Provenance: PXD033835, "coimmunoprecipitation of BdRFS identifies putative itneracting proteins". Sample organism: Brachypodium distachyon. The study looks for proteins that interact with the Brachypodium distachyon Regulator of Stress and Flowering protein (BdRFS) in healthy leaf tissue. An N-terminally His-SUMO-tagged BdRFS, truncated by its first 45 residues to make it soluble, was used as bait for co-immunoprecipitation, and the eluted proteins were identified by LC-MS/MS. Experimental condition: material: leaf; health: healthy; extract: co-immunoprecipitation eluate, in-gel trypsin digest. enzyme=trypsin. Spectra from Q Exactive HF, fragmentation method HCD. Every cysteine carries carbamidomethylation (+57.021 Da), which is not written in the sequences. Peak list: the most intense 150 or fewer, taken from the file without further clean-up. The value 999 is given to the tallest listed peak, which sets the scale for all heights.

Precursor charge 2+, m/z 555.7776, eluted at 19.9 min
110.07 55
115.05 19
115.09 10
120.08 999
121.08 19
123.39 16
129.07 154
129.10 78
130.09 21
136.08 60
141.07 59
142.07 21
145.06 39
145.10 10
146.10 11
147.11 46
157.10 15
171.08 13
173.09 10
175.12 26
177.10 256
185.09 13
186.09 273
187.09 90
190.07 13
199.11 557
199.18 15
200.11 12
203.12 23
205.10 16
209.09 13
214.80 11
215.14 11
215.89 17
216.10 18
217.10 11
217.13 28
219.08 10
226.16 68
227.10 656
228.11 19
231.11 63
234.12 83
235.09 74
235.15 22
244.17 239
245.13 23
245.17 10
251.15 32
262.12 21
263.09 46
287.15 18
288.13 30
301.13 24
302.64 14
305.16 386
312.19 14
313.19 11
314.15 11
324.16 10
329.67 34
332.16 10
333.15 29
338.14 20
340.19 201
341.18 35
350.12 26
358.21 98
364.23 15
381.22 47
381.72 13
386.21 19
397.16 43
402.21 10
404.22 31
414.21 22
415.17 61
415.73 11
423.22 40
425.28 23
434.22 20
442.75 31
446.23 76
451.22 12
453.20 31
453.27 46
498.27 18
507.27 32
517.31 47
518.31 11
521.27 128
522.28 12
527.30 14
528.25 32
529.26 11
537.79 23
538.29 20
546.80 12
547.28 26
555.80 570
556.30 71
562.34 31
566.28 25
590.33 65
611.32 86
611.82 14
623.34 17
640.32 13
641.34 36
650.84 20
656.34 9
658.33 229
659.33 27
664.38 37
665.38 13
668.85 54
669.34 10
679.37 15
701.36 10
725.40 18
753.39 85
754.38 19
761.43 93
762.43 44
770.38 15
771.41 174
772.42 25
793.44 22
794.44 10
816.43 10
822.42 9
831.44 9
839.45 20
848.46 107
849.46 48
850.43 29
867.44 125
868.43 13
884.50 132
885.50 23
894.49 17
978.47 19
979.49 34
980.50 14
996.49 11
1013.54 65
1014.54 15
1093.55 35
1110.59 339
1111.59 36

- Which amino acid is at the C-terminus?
  That is arginine (R).

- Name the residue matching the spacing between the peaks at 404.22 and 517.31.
  The gap comes to 113.09. The residue that fits is leucine or isoleucine (L/I), residue mass 113.08.

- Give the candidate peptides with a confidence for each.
    MMSPFLTQR [99%]

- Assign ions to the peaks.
  175.12 -> y1+ +R, 404.22 -> y3+ +TQ, 517.31 -> y4+ +L, 664.38 -> y5+ +F, 761.43 -> y6+ +P, 381.22 -> y6++, 848.46 -> y7+ +S, 979.49 -> y8+ +M, 263.09 -> b2+ +MM, 350.12 -> b3+ +S, 386.21 -> y3-H2O+, 831.44 -> y7-NH3+, 415.73 -> y7-H2O++, 235.09 -> a2+, 314.15 -> int SPF-H2O, 332.16 -> int SPF, 120.08 -> imm(F), 121.08 -> imm(F) isotope, 381.72 -> y6++ isotope, 518.31 -> y4+ isotope, 665.38 -> y5+ isotope, 762.43 -> y6+ isotope, 849.46 -> y7+ isotope, 980.50 -> y8+ isotope

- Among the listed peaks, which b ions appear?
  b2 and b3.

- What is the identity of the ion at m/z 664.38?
  m/z 664.38 is labelled y5+, which refers to the last 5 residues (FLTQR), charge 1+.